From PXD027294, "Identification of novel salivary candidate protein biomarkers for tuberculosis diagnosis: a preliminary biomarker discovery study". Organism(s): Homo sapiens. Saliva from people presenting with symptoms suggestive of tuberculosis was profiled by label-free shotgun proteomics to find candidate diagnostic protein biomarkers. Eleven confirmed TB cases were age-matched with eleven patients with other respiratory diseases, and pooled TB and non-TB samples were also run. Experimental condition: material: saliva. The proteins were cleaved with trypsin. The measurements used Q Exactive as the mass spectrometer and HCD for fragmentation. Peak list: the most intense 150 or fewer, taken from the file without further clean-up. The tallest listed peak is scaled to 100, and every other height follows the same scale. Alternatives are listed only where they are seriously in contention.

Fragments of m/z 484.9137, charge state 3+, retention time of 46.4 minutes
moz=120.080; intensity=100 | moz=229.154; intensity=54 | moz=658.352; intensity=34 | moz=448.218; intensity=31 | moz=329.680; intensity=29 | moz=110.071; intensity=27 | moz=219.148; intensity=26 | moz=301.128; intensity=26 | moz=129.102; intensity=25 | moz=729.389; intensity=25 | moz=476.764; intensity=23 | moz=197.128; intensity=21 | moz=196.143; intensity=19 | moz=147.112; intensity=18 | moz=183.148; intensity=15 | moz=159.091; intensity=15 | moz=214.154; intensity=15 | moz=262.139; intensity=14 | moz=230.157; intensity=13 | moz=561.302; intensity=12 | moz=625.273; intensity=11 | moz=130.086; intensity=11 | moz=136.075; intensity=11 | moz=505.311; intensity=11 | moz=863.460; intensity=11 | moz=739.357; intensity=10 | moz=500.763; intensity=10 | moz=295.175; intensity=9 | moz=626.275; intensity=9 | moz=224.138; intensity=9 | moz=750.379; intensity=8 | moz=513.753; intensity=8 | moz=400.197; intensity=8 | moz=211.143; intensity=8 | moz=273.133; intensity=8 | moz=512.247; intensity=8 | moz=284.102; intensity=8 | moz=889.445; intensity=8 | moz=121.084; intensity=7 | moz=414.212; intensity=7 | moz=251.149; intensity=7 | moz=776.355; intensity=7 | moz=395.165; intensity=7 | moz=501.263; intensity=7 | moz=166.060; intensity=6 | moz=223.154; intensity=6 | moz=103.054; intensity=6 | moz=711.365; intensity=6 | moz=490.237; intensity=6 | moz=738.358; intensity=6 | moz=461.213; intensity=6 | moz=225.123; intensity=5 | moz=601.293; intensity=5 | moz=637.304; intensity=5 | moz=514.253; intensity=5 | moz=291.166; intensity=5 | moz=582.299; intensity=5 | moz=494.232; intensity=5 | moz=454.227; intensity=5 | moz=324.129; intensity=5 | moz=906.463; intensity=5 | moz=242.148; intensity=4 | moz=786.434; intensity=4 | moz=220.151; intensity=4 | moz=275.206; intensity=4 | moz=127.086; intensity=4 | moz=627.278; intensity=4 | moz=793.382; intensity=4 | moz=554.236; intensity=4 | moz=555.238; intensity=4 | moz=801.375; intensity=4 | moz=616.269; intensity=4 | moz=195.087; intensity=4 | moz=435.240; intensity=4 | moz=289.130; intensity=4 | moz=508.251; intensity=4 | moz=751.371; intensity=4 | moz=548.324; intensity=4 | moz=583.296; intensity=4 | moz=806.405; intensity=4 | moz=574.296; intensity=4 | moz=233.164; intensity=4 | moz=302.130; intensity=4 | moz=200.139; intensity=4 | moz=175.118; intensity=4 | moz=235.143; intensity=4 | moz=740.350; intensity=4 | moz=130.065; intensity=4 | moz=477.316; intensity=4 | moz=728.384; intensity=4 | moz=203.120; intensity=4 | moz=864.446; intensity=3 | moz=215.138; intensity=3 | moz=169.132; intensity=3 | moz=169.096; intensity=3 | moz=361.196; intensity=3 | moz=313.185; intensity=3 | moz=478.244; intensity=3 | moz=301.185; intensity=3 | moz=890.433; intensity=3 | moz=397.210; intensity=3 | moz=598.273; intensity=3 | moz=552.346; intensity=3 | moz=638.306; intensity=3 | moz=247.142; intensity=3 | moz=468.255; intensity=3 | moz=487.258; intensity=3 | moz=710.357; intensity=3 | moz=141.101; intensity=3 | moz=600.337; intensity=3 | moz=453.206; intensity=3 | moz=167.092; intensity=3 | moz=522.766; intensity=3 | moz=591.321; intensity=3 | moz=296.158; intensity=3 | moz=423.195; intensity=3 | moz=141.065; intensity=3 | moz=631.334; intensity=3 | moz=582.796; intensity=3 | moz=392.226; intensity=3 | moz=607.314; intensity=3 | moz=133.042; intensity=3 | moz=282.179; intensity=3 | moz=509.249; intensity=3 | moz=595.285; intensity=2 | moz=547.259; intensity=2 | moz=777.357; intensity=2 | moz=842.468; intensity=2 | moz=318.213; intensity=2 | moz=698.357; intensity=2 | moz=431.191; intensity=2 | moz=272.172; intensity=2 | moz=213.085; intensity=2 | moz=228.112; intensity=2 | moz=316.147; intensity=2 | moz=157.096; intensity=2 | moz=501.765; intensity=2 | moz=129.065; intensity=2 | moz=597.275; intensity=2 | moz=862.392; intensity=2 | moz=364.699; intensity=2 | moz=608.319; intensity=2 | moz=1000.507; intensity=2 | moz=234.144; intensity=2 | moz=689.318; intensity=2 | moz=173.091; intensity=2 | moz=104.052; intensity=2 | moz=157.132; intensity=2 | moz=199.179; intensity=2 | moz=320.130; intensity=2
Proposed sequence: no reliable match
Neutral mass: 1451.719 Da